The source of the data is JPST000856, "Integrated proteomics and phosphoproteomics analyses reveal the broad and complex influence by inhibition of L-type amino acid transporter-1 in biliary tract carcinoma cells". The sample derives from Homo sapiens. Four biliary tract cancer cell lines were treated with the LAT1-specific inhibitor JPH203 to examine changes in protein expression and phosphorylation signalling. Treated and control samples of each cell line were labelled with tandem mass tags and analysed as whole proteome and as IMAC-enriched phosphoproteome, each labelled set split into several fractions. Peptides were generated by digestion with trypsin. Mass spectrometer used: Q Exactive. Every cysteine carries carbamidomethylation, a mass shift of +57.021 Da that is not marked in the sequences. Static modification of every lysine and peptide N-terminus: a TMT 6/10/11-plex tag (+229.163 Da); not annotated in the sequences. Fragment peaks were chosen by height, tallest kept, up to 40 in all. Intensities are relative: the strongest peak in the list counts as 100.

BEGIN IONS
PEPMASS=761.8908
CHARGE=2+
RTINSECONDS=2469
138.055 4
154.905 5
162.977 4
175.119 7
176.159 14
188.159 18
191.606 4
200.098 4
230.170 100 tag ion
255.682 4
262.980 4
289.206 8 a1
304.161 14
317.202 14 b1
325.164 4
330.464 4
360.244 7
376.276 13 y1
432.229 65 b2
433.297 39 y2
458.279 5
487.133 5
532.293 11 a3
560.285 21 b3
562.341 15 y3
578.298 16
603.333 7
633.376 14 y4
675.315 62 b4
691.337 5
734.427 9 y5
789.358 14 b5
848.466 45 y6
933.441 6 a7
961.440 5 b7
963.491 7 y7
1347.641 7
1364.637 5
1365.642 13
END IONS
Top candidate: SDQN(deam)NTAEGK
How sure: confident, 99%
Other candidates: none found
Mods: deamidation on N4 | Chemical formula: C56[13C]8H105N15[15N]2O25 | Mass error: -0.4 ppm | Source protein: THUMP domain-containing protein 1 (THUMPD1, Q9NXG2) | Location: 295-304 | Species: Homo sapiens | Order not fixed by the main ion series: none